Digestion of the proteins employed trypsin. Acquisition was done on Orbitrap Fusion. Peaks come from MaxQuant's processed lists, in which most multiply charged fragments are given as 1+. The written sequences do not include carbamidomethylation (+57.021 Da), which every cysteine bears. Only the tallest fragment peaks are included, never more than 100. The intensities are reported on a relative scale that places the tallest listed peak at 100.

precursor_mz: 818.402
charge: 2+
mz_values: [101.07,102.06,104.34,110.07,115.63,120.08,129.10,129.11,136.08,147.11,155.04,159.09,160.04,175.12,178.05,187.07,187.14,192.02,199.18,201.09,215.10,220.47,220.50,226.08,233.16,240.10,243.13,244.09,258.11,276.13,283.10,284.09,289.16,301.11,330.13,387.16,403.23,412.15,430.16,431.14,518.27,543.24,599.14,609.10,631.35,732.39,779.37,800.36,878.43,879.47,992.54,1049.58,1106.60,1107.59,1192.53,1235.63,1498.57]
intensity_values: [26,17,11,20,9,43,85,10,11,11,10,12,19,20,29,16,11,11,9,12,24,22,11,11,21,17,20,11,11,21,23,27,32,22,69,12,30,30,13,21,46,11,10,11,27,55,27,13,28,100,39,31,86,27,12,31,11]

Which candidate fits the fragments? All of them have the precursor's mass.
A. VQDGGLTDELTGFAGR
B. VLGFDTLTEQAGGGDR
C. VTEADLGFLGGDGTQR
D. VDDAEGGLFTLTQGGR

D (VDDAEGGLFTLTQGGR).

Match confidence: 0.99
Annotation:
mz,ion
101.07,imm(Q)
102.06,imm(E)
120.08,imm(F)
175.12,y1
187.07,internal DA
201.09,internal AE
215.10,b2
226.08,internal EGG-H2O
240.10,internal AEG-H2O
244.09,internal EGG
258.11,internal AEG
289.16,y3
330.13,b3
431.14,internal DDAE
518.27,y5
631.35,y6
732.39,y7
879.47,y8
992.54,y9
1049.58,y10
1106.60,y11
1235.63,y12